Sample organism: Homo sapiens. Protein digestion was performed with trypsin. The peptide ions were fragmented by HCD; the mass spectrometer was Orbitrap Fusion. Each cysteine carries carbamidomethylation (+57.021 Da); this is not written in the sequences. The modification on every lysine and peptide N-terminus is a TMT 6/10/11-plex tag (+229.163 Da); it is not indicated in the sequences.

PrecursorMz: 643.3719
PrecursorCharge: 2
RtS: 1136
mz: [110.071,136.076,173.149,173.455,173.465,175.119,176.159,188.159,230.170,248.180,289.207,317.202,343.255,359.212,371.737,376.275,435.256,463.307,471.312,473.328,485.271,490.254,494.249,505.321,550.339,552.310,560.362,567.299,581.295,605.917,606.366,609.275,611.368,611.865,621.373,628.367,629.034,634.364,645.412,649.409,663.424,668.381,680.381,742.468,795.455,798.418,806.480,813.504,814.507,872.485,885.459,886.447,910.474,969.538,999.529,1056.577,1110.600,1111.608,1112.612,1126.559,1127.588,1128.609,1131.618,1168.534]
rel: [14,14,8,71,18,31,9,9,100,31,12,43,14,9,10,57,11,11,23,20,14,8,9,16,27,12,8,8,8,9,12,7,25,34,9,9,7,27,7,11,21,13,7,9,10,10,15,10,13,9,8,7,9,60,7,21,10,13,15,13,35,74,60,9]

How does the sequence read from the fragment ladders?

Precursor m/z 643.3719, charge 2+, neutral mass 1284.729 Da.

y series from the C-terminal end, starting value H2O + H+ (19.018):
y1 376.275: +357.257 = K(+229.16)
y2 505.321: +129.046 = E
y3 606.366: +101.045 = T
y5 806.480: +200.114 = tentatively L/I + S, or T + V, order unknown
y6 969.538: +163.058 = Y
MH+ minus the last y ion: 316.20 = S with the terminal +229.16

The b-ion series, read from the N-terminus, with a start of 1.007 (one proton):
b1 317.202: +316.195 = S with the terminal +229.16
b3 567.299: +250.097 = tentatively S + Y, order unknown
b4 680.381: +113.082 = L/I
b6 910.474: +230.093 = tentatively E + T, or M + V, order unknown
Delta (MH+ - H2O - last b): 357.25 = K(+229.16)

Across the two ladders, b 567.299 to the complement of y 806.480: 87.04 = S

Peptide: SYSITEK | calculated mass: 1284.733 Da. The mass differences alone cannot distinguish L from I.

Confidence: almost certain, 99%
Assignments: 376.275 y1 | 505.321 y2 | 606.366 y3 | 806.480 y5 | 969.538 y6 | 485.271 y6 2+ | 317.202 b1 | 567.299 b3 | 680.381 b4 | 910.474 b6 | 289.207 a1 | 634.364 prec-H2O 2+ | 136.076 imm Y | 230.170 tag ion